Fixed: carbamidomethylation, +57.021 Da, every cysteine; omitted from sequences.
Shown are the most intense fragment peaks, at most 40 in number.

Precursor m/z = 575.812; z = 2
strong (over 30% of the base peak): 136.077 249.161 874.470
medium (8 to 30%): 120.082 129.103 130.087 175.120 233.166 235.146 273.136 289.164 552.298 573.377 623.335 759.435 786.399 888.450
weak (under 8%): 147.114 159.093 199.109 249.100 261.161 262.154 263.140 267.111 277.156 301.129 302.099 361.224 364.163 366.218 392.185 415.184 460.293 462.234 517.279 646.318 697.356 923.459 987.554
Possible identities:
* YIDGELVVSR - near certain, 99%
Mods: none | Calculated monoisotopic mass: 1149.6030 Da | Share of listed intensity explained: 54% | Bonds covered: 8 of 9 | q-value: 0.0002 | Source protein: Protein sleepless (A0A8R2AU50) | Measured neutral mass: 1149.609 Da | Residues the ladder does not order: G4-E5
Marked peaks:
ion	m/z
y1	175.120
y2	262.154
y3	361.224
y4	460.293
y5	573.377
y7	759.435
y8	874.470
y9	987.554
b2	277.156
b3	392.185
a2	249.161
internal-DGE	302.099
internal-IDGE	415.184
immonium Y	136.077

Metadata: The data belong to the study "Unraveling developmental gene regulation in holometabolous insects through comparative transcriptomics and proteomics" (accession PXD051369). The sample is from Bombyx mori. Digested with trypsin. Instrument: Orbitrap Exploris 480 (fragmentation by HCD).